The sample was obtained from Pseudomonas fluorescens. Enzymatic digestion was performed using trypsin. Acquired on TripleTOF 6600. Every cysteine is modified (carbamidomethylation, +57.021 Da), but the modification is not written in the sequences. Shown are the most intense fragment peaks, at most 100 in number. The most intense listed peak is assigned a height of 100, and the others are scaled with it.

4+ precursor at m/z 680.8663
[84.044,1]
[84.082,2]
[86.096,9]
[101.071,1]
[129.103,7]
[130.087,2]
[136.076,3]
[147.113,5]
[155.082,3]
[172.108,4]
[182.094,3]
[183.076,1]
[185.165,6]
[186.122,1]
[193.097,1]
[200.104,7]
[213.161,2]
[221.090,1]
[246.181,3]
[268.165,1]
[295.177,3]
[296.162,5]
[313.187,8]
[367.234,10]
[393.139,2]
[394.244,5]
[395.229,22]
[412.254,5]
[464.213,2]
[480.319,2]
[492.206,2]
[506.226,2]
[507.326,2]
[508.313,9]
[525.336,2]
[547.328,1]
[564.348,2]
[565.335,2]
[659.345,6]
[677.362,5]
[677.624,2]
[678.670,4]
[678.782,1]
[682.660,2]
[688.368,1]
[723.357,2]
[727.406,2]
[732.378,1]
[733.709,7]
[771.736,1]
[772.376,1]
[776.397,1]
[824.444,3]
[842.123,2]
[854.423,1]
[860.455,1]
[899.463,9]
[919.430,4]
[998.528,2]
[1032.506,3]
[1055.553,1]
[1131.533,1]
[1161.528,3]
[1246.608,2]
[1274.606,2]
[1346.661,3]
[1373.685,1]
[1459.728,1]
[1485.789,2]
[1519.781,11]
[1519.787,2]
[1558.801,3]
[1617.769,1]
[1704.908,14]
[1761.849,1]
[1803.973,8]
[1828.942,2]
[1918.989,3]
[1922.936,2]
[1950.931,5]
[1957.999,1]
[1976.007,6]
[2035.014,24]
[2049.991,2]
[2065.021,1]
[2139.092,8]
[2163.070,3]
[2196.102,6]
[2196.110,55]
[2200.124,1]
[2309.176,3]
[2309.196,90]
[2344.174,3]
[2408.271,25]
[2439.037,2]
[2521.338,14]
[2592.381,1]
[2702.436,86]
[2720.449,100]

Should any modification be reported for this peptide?
No, none.

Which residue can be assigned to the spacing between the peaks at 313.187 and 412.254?
The two peaks differ by 99.067; this matches valine (V), residue mass 99.068.

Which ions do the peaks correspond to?
y1 +K = 147.11 | y2 +V = 246.18 | y5 +GMI = 547.33 | y12²⁺ = 688.37 | y14 +GS = 1519.79 | y15²⁺ +K = 824.44 | y16 +G = 1704.91 | y17 +V = 1803.97 | y18 +D = 1918.99 | y19 +G = 1976.01 | y19³⁺ = 659.35 | y20 +Y = 2139.09 | y21 +G = 2196.11 | y22 +I = 2309.20 | y23 +V = 2408.27 | y24 +L = 2521.34 | y25 +A = 2592.38 | b2 +QA = 200.10 | b3 +L = 313.19 | b4 +V = 412.25 | b5 +I = 525.34 | y1-H2O = 129.10 | y1-NH3 = 130.09 | y19-H2O = 1958.00 | b2-H2O = 182.09 | b2-NH3 = 183.08 | b3-H2O = 295.18 | b3-NH3 = 296.16 | b4-H2O = 394.24 | b4-NH3 = 395.23 | b5-H2O = 507.33 | b5-NH3 = 508.31 | b6-H2O = 564.35 | b6-NH3 = 565.34 | b7-H2O = 727.41 | b9-H2O = 899.46 | b10-H2O = 998.53 | b11-H2O = 1055.55 | b23-H2O = 2344.17 | a1 = 101.07 | a2 = 172.11 | precursor = 2720.45 | internal LV-CO = 185.17 | internal GK = 186.12 | internal GY-CO = 193.10 | internal LV = 213.16 | internal GY = 221.09 | internal GYGD = 393.14 | E-H2O immonium = 84.04 | K-NH3 immonium = 84.08 | L/I immonium = 86.10 | Y immonium = 136.08

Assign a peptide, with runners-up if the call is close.
* QALVIGYGDVGKGSSQSLRQEGMIVK (very strong)

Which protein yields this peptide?
Adenosylhomocysteinase (ahcY, C3K3G6), residues 223 to 248.

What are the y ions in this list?
y1, y2, y5, y12, y14, y15, y16, y17, y18, y19, y20, y21, y22, y23, y24 and y25.

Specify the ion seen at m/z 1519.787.
At m/z 1519.787 the ion is y14, which denotes the last 14 residues (GSSQSLRQEGMIVK), charge 1+.